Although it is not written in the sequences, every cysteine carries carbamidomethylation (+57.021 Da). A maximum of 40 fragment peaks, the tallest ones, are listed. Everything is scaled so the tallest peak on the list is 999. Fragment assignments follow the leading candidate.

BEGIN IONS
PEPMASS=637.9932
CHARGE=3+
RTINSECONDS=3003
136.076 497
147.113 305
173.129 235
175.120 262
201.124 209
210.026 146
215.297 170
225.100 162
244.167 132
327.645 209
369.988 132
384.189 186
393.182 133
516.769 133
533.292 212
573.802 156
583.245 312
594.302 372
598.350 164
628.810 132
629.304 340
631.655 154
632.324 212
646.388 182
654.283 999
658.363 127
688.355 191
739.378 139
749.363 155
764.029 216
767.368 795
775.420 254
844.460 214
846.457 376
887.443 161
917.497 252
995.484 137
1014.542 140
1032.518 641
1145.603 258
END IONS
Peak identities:
147.113	y1 +K
533.292	y4 +EKE
775.420	y6 +EI
846.457	y7 +A
917.497	y8 +A
1032.518	y9 +D
516.769	y9^2+
1145.603	y10 +L
225.100	b2 +HS
583.245	b6
654.283	b7 +A
327.645	b7^2+
767.368	b8 +L
384.189	b8^2+
995.484	b10 +LD
749.363	b8-H2O
739.378	a8
632.324	precursor-NH3^3+
Best match: HSGATEALLDAAEIEKEK - almost certain
Modifications: none; Elemental formula: C81H134N22O31; Explained intensity: 56%

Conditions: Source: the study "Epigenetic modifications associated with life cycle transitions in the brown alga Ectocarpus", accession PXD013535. Source organism: Ectocarpus siliculosus. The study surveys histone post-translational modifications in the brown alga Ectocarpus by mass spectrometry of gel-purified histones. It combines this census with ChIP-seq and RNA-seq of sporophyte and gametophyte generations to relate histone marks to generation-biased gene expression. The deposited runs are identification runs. Recorded for this sample: strain: Ec32; material: histones from isolated nuclei; extract: acid-extracted histones, SDS-PAGE gel band, protease digest. Digestion of the proteins employed trypsin. Instrument used: Q Exactive HF-X. Fragmentation used: HCD.